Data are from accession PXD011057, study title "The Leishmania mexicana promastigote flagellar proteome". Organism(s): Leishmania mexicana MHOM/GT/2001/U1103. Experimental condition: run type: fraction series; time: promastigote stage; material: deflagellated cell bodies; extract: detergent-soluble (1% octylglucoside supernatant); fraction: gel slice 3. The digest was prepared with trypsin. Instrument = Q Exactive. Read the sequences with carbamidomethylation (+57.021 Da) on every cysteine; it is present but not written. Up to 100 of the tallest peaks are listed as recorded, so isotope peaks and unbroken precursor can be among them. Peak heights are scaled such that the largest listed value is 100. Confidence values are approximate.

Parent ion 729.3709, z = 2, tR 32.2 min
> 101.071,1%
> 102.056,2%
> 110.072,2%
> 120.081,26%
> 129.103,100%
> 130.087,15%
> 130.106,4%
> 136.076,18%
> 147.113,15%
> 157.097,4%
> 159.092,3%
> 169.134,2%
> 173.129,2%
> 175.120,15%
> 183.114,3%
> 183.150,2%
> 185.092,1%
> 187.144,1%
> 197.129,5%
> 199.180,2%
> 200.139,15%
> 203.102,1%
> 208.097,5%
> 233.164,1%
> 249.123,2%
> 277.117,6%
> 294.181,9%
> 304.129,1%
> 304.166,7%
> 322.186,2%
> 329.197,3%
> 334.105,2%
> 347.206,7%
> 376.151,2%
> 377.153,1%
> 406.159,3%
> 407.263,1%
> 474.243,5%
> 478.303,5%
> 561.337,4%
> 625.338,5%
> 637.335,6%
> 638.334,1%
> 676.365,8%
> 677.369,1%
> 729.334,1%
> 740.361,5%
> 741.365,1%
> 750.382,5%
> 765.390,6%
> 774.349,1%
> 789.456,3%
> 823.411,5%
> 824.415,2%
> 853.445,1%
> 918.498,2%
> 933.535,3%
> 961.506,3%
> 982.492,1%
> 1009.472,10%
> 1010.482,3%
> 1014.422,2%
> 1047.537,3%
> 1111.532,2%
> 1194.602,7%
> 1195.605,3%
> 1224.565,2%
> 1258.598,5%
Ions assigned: y1+ +K = 147.113 | y2+ +F = 294.181 | y3+ +L = 407.263 | y4+ +A = 478.303 | y5+ +M(+15.99) = 625.338 | y6+ +N(+0.98) = 740.361 | y7+ +L = 853.445 | y8+ +E = 982.492 | y9+ +E = 1111.532 | y10+ +F = 1258.598 | b2+ +AK = 200.139 | b3+ +F = 347.206 | y1-H2O+ = 129.103 | y1-NH3+ = 130.087 | y5-CH4SO+ = 561.337 | y6-CH4SO+ = 676.365 | y7-CH4SO+ = 789.456 | y8-CH4SO+ = 918.498 | y9-CH4SO+ = 1047.537 | y10-CH4SO+ = 1194.602 | b2-NH3+ = 183.114 | b3-H2O+ = 329.197 | N(+0.98)M(+15.99)A internal = 334.105 | LN(+0.98)M(+15.99) internal = 376.151 | FEE internal = 406.159 | imm(E) = 102.056 | imm(F) = 120.081 | y1-H2O+ iso1 = 130.106 | LN(+0.98)M(+15.99) internal iso1 = 377.153 | y6-CH4SO+ iso1 = 677.369 | y6+ iso1 = 741.365 | y10-CH4SO+ iso1 = 1195.605
Call: AKFEELN(+0.98)M(+15.99)ALFK - 99%
PTMs: deamidation on N7 and oxidation on M8; Mass error: +0.0 ppm; Bonds covered: 10 of 11; Source protein: Glucose-regulated protein 78 (LMXM_28_1200, E9AZT9); Location: 330-341; Order not fixed by the main ion series: A1-K2